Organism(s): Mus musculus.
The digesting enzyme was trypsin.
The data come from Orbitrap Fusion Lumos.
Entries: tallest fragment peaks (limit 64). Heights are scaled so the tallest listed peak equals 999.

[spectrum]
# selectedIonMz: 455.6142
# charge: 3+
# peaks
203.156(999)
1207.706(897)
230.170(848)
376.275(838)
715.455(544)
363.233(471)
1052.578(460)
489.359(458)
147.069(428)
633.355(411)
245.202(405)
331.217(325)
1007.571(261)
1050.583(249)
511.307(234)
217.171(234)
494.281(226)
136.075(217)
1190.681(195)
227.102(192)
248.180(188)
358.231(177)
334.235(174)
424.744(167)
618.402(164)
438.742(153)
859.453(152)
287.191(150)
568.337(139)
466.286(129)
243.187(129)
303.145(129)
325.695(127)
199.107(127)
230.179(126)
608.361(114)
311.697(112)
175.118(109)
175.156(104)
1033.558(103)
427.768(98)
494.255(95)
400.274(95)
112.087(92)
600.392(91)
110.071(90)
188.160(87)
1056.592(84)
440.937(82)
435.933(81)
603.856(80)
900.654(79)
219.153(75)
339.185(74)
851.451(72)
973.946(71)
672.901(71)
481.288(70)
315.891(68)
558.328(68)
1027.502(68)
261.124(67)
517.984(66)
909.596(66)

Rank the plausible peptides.
* (+229.16)-TYRPEIK(+229.16) (prob. 99%)

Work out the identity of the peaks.
y1+ at 376.275; y2+ at 489.359; y3+ at 618.402; y4+ at 715.455; y4++ at 358.231; b1+ at 331.217; b2+ at 494.281; b3++ at 325.695; b5++ at 438.742; y3-H2O+ at 600.392; y5-NH3++ at 427.768; b3-NH3+ at 633.355; b5-NH3+ at 859.453; a2+ at 466.286; imm. R-NH3 at 112.087; imm. Y at 136.075; cleaved tag at 230.170